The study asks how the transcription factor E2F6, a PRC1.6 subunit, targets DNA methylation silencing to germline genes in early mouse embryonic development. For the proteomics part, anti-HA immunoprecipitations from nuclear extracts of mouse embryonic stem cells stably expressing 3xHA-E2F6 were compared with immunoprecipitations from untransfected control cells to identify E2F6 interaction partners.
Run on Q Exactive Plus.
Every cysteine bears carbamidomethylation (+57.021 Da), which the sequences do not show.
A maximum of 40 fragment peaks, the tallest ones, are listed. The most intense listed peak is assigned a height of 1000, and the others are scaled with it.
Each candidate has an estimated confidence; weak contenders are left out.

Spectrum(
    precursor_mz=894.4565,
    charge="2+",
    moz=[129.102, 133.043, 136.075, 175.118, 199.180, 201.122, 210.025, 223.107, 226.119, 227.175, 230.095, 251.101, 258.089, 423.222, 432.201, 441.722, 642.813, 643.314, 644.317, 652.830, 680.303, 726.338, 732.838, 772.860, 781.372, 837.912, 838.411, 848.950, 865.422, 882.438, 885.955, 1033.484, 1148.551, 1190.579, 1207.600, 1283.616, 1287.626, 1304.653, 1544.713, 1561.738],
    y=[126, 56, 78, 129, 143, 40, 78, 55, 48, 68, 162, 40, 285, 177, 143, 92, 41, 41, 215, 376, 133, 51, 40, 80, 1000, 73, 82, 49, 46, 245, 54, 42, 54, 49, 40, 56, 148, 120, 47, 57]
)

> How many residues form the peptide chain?
14 residues in total.

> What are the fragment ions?
133.043 [immonium C(cam)]; 175.118 [y(1)]; 199.180 [a(2)]; 227.175 [b(2)]; 230.095 [int PC-CO]; 258.089 [int PC]; 423.222 [int PPLD]; 432.201 [y(3)]; 644.317 [y(10)-NH3^2]; 652.830 [y(10)^2]; 680.303 [int PCPPLD]; 732.838 [y(11)^2]; 772.860 [y(12)-NH3^2]; 781.372 [y(12)^2]; 837.912 [y(13)^2]; 838.411 [y(13)^2+i]; 882.438 [y(6)]; 1190.579 [y(9)-NH3]; 1207.600 [y(9)]; 1287.626 [y(10)-NH3]; 1304.653 [y(10)]; 1544.713 [y(12)-NH3]; 1561.738 [y(12)]

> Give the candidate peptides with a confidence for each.
LLPCPPLDFFRPCR (99%)